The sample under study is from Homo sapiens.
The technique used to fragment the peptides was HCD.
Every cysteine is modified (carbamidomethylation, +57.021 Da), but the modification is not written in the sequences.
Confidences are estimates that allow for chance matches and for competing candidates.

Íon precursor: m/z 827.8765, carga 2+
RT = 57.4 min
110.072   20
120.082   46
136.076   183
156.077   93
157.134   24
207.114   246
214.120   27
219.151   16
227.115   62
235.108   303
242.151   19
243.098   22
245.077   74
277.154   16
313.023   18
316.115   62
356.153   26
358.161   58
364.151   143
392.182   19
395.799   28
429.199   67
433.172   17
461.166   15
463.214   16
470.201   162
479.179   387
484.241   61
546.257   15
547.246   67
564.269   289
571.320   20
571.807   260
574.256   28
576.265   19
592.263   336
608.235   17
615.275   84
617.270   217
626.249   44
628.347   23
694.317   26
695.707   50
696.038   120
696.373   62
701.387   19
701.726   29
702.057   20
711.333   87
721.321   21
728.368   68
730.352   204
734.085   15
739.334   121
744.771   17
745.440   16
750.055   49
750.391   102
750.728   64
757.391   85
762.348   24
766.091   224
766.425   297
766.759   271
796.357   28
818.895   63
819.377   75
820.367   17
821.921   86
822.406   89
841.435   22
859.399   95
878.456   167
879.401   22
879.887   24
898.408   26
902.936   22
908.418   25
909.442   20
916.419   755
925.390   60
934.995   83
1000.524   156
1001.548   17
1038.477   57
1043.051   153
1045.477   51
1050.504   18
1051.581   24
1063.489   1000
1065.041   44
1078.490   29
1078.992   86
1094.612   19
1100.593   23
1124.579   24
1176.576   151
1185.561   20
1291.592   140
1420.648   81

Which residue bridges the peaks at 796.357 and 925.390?
The spacing comes out at 129.033. That corresponds to glutamate (E), residue mass 129.043.

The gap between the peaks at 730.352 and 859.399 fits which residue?
The interval measures 129.047 and matches glutamate (E), residue mass 129.043.

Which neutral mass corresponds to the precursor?
1653.738 Da, i.e. (m/z − 1.00728) × 2.

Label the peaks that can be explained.
110.072 [H immonium], 120.082 [F immonium], 136.076 [Y immonium], 156.077 [y1], 207.114 [a2], 227.115 [y2], 235.108 [b2], 245.077 [int ED], 316.115 [int AED], 356.153 [y3], 358.161 [int EDI], 364.151 [b3], 429.199 [int AEDI], 461.166 [b4-H2O], 470.201 [y4], 479.179 [b4], 564.269 [a5], 574.256 [b5-H2O], 592.263 [b5], 617.270 [y5], 711.333 [a6], 721.321 [b6-H2O], 730.352 [y6], 739.334 [b6], 796.357 [b7], 859.399 [y7], 898.408 [y8-H2O], 916.419 [y8], 925.390 [b8], 1038.477 [b9], 1045.477 [y9-H2O], 1063.489 [y9], 1176.576 [y10], 1185.561 [b10], 1291.592 [y11], 1420.648 [y12]

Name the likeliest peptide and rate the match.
{"YAEDIFGELFNEAH": "99%"}

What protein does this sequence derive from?
Actin-binding protein WASF1 (WASF1, Q92558), residues 47 to 60.

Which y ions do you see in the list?
y1, y2, y3, y4, y5, y6, y7, y8, y9, y10, y11 and y12.

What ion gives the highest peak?
The ion at m/z 1063.489 is y9, corresponding to the last 9 residues (FGELFNEAH), charge 1+.

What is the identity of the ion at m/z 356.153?
Ion y3 is the peak at m/z 356.153: the last 3 residues (EAH), charge 1+.